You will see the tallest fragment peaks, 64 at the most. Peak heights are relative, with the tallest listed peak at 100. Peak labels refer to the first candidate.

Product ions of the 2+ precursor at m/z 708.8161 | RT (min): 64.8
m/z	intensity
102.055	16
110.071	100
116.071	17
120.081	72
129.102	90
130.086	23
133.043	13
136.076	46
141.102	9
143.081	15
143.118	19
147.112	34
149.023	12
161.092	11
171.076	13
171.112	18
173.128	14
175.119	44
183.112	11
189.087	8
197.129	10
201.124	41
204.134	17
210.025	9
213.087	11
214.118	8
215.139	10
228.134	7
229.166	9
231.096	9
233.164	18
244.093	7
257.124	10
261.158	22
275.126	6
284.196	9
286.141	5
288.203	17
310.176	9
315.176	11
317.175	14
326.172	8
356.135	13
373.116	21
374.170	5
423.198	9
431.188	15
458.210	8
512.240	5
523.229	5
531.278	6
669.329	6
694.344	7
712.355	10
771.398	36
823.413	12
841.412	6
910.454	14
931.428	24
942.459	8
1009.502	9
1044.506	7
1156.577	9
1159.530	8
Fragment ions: 175.119 [y1 +R] | 771.398 [y6] | 931.428 [y7 +C[Carbamidomethyl]] | 1044.506 [y8 +I] | 1159.530 [y9 +D] | 373.116 [b3 +C[Carbamidomethyl]PD] | 133.043 [a1] | 102.055 [Imm-E]
Proposed sequence: C[Carbamidomethyl]PDIC[Carbamidomethyl]PEQIER, probability 90%
Chemical formula: C57H93N17O21S2
Explained intensity: 15%
Backbone bonds with an ion: 5 of 10
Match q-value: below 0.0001
Protein match: Sco1-related (A0A3Q0KE99)
Protein positions: 100-110
Order taken from the database: C1-P2, P6-E10

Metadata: Sample species: Schistosoma mansoni. Sample details: material: male head; time: adult, 45 days after mouse infection; sex: male. Enzyme used for proteolysis: trypsin.